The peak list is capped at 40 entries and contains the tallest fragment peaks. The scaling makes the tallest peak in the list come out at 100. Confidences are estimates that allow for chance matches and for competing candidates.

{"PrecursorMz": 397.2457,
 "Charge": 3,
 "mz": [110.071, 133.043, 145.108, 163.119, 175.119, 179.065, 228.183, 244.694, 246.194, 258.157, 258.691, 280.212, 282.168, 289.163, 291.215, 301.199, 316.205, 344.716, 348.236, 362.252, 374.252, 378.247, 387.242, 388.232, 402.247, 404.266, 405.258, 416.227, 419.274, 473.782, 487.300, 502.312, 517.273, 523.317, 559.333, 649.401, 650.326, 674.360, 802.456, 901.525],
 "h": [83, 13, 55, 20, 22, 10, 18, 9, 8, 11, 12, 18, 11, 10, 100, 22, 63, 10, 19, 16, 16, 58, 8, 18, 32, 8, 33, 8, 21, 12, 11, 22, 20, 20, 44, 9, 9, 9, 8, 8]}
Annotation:
145.108 intact tag
258.691 b2(2+)
291.215 y1
316.205 b3(2+)
344.716 b4(2+)
348.236 y2
388.232 y3-NH3
405.258 y3
473.782 y7(2+)
502.312 y4
559.333 y5
674.360 y6
Best hit: (+144.10)-VK(+144.10)DGPGGK(+144.10)
Reliability: near certain, 99%
Modified residues: an iTRAQ 4-plex tag on the N-terminus, an iTRAQ 4-plex tag on K2 and an iTRAQ 4-plex tag on K8
Molecular formula: C44[13C]9H92N13[15N]3O14
Monoisotopic mass: 1188.7192 Da
Backbone bonds with an ion: 7 of 7
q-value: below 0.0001
Protein match: Sterol carrier protein 2 (Scp2, P32020)
Protein's organism: Mus musculus
Observed mass: 1188.715 Da

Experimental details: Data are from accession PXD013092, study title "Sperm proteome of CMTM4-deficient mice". Sample species: Mus musculus. Sample conditions: material: sperm; itraq mix: Cmtm4 knockout and wild type. Protease: trypsin. Which instrument? Q Exactive.